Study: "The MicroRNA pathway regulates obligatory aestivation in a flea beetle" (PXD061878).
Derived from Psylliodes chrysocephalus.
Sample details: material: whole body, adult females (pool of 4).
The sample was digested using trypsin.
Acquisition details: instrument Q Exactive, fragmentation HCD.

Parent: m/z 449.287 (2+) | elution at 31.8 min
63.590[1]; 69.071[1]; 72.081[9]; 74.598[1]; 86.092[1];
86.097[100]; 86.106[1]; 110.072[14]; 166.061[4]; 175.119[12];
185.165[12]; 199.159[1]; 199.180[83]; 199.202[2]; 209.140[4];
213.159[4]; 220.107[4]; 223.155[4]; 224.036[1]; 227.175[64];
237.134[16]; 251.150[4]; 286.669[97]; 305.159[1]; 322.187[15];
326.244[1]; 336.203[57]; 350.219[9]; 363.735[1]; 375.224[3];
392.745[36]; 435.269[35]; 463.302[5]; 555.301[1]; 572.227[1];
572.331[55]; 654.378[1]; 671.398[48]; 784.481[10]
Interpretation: ILVHIFR
Confidence in the match: 0.99
Calculated mass: 896.5596 Da
Bond coverage: 6 of 6
Stretches of unproven order: none
Fragment annotation: y1 at 175.119, y2 at 322.187, y3 at 435.269, y4 at 572.331, y4(2+) at 286.669, y5 at 671.398, y5(2+) at 336.203, y6 at 784.481, y6(2+) at 392.745, b2 at 227.175, b3 at 326.244, b4 at 463.302, y2-NH3 at 305.159, y4-NH3 at 555.301, y5-NH3 at 654.378, a2 at 199.180, int(LV-CO) at 185.165, int(VH-CO) at 209.140, int(LV) at 213.159, int(HI-CO) at 223.155, int(VH) at 237.134, int(HI) at 251.150, int(LVH) at 350.219, imm(V) at 72.081, imm(L/I) at 86.097, imm(H) at 110.072